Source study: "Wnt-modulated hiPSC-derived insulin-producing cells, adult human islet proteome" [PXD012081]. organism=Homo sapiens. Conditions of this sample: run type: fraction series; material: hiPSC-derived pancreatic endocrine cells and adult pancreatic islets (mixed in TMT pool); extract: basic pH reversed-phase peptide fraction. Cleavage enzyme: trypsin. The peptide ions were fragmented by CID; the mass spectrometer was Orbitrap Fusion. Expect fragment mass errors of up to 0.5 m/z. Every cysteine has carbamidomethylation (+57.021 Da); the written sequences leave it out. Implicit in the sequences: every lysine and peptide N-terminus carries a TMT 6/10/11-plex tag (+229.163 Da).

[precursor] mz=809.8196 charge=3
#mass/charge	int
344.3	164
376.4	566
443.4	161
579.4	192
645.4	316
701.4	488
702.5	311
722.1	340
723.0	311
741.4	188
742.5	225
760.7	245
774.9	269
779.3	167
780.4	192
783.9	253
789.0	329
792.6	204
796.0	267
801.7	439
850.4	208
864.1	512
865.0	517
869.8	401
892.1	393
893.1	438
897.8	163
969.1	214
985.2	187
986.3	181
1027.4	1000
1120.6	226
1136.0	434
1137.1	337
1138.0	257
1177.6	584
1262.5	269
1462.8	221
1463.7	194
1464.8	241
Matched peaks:
mz,ion
376.4,y1
864.1,b13 2+
701.4,y4
892.1,y13 2+
722.1,y9 2+
645.4,b4
742.5,b5
969.1,b15 2+
779.3,y10 2+
Possible sequences:
* SQSLPGADSLLAKPIDK (prob. 0.90)
Modified residues: only the fixed ones
Elemental formula: C100[13C]12H190N23[15N]3O32
Precursor mass error: +0.7 ppm
Explained intensity: 26%
Source protein: Transformation/transcription domain-associated protein (TRRAP, Q9Y4A5)
Taxon: Homo sapiens
Neutral mass: 2426.437 Da
Residues the ladder does not order: S1-L4, G6-A7, S9-K13, P14-I15